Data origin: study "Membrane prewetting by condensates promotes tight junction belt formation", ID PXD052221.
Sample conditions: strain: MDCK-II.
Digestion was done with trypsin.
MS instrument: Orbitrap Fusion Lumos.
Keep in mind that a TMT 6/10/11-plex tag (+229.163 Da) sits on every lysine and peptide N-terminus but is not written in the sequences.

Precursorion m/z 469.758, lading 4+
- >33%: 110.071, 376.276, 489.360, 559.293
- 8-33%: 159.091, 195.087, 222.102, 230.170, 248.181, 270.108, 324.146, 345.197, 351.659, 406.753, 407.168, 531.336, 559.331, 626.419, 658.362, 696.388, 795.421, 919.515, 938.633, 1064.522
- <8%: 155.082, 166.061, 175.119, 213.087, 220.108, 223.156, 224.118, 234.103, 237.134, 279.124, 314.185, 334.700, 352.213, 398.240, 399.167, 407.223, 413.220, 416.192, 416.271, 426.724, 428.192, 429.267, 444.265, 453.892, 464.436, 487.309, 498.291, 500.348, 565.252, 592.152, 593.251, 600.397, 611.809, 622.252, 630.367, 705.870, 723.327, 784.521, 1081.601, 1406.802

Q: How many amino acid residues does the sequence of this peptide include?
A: Peptide length = 12 residues.

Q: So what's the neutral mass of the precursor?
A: 1875.003 Da; that is (m/z − 1.00728) times 4.

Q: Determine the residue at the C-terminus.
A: Lysine, K.

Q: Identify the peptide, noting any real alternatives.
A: DVDVHGPDWHLK - 99%

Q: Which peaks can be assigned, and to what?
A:
559.29  b3
489.36  y2
110.07  immonium H
376.28  y1
626.42  y3
658.36  b4
230.17  cleaved tag
345.20  b1
1064.52  b8
270.11  int. GPD
407.17  int. HGPD
324.15  int. WH
795.42  b5
159.09  immonium W
195.09  int. HG
406.75  y4++
630.37  a4
398.24  y4-NH3++
444.27  b2
237.13  int. VH
416.27  a2
213.09  int. PD
155.08  int. GP
399.17  int. PDW
426.72  b6++
1081.60  y7

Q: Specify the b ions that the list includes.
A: b1, b2, b3, b4, b5, b6 and b8.

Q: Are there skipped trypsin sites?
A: It has none.